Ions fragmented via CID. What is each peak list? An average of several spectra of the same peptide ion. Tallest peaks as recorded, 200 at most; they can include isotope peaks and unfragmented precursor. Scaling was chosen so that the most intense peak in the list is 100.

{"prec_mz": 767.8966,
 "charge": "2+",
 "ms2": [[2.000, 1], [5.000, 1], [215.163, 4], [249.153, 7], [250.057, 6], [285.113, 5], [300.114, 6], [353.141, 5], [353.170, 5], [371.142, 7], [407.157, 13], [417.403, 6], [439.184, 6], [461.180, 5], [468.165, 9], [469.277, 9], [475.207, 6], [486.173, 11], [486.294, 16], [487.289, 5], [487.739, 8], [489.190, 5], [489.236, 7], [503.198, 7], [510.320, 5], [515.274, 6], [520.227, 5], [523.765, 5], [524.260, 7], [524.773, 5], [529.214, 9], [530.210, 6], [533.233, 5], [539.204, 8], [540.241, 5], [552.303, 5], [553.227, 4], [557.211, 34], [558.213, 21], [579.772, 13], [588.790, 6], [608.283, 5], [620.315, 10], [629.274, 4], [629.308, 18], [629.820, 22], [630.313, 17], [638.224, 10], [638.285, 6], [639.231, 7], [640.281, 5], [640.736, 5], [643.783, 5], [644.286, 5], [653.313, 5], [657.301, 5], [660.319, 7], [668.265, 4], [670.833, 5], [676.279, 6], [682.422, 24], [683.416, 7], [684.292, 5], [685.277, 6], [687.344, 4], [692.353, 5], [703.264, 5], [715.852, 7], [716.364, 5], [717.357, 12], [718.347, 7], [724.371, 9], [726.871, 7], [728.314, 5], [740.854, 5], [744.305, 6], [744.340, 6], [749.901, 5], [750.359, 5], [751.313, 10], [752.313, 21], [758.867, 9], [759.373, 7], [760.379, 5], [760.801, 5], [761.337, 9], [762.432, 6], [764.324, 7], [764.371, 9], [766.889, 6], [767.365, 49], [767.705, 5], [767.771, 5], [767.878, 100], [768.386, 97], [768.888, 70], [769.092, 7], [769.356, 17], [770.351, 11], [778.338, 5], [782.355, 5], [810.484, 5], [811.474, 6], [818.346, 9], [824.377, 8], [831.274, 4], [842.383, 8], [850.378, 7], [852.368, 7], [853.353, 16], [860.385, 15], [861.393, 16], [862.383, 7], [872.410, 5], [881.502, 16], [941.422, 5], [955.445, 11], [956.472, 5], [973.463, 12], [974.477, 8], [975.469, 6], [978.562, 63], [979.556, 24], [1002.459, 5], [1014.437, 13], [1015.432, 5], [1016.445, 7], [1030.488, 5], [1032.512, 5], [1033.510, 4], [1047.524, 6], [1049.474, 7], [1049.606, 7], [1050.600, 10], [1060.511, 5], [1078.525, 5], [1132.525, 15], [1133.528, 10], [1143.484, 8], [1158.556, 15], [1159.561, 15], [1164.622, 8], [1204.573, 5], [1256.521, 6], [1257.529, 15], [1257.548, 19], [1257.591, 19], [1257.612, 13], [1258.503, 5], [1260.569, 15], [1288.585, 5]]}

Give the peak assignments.
486.294	y4+
682.422	y6+
810.484	y8+
881.502	y9+
978.562	y10+
1049.606	y11+
1164.622	y12+
724.371	y15++
300.114	b3+
371.142	b4+
486.173	b5+
557.211	b6+
853.353	b10+
1049.474	b12+
469.277	y4-NH3+
715.852	y15-NH3++
353.141	b4-H2O+
468.165	b5-H2O+
539.204	b6-H2O+
764.324	b9-H2O+
529.214	a6+
758.867	parent-H2O++
767.878	parent++
487.289	y4+ isotope
530.210	a6+ isotope
558.213	b6+ isotope
683.416	y6+ isotope
716.364	y15-NH3++ isotope
759.373	parent-H2O++ isotope
768.386	parent++ isotope
768.888	parent++ 2nd isotope
979.556	y10+ isotope

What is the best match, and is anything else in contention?
SPDADAPAGAPVPTIR (prob. 99%)